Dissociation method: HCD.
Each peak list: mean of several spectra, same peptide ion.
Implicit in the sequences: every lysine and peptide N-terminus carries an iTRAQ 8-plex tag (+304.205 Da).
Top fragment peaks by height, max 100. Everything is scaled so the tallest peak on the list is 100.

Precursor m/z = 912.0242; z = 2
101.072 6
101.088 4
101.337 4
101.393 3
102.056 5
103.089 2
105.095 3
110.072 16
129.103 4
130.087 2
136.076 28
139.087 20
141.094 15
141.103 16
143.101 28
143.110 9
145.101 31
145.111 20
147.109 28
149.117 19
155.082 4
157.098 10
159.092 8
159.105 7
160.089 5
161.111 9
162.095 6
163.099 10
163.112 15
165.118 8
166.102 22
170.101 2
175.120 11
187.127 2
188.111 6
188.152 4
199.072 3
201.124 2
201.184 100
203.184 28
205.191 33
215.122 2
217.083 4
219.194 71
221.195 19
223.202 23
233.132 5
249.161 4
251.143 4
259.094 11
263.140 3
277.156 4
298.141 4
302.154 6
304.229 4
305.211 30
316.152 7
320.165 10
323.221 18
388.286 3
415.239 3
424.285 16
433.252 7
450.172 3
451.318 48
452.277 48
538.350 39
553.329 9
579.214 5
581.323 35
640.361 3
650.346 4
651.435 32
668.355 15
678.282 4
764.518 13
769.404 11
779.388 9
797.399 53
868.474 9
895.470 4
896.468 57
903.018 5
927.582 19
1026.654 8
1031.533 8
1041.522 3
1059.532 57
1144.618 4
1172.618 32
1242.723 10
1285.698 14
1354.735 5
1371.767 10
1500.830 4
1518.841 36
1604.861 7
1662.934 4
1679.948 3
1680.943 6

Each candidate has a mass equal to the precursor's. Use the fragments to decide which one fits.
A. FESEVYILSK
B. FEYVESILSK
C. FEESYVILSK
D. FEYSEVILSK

A, peptide FESEVYILSK. Matched ions (b and y): 16 for A, 11 for B, 13 for C and 11 for D.

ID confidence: 99%
Peak annotations:
451.318	y1
538.350	y2
651.435	y3
764.518	y4
927.582	y5
1026.654	y6
1242.723	y8
1371.767	y9
452.277	b1
581.323	b2
668.355	b3
797.399	b4
896.468	b5
1059.532	b6
1172.618	b7
1285.698	b8
650.346	b3-18
779.388	b4-18
1041.522	b6-18
424.285	a1
553.329	a2
640.361	a3
769.404	a4
868.474	a5
1031.533	a6
1144.618	a7
903.018	p-18^2
298.141	SEV-18 internal
316.152	SEV internal
102.056	imm E
136.076	imm Y
305.211	intact tag